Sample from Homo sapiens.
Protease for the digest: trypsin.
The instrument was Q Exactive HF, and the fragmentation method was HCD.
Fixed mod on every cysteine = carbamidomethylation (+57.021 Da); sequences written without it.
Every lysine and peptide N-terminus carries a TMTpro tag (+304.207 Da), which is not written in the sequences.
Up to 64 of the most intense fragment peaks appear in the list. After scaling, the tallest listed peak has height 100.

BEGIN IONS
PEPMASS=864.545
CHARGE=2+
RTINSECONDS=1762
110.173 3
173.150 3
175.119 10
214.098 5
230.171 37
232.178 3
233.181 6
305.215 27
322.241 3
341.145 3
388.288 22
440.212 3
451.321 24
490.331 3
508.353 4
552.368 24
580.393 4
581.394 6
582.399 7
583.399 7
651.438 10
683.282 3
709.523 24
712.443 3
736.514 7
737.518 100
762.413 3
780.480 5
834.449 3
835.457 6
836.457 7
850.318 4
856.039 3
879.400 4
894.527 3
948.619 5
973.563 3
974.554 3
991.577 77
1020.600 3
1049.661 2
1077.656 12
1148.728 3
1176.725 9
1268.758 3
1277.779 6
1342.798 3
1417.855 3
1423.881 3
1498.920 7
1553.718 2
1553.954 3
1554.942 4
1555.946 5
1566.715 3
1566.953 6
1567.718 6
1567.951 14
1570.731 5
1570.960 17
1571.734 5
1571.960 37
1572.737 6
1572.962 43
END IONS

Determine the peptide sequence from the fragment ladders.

The precursor ion (m/z 864.545, charge 2+) has a neutral mass of 1727.075 Da.

y series, read from the C-terminus, starting from water plus a proton (19.018):
y1 451.321: +432.303 = K(+304.21)
y2 552.368: +101.047 = T
y3 651.438: +99.070 = V
y4 780.480: +129.042 = E
y5 894.527: +114.047 = N
y6 991.577: +97.050 = P
Final y -> MH+: 736.51 = K(+304.21) with the terminal +304.21

b series read N-terminus first; origin at a proton (1.007):
b1 737.518: +736.511 = K(+304.21) with the terminal +304.21
b3 948.619: +211.101 = perhaps N + P (order unknown)
b4 1077.656: +129.037 = E
b5 1176.725: +99.069 = V
b6 1277.779: +101.054 = T
Whole peptide (MH+, less water) minus the last b ion: 432.29 = K(+304.21)

We match the spectrum to KPNEVTK, calculated mass 1727.076 Da.

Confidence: 99%
Assignments:
m/z 451.321: y1
m/z 552.368: y2
m/z 651.438: y3
m/z 780.480: y4
m/z 894.527: y5
m/z 991.577: y6
m/z 737.518: b1
m/z 948.619: b3
m/z 1077.656: b4
m/z 1176.725: b5
m/z 1277.779: b6
m/z 973.563: y6-H2O
m/z 974.554: y6-NH3
m/z 709.523: a1
m/z 1049.661: a4
m/z 1148.728: a5
m/z 856.039: p-NH3^2
m/z 341.145: int PNE
m/z 440.212: int PNEV
m/z 305.215: intact tag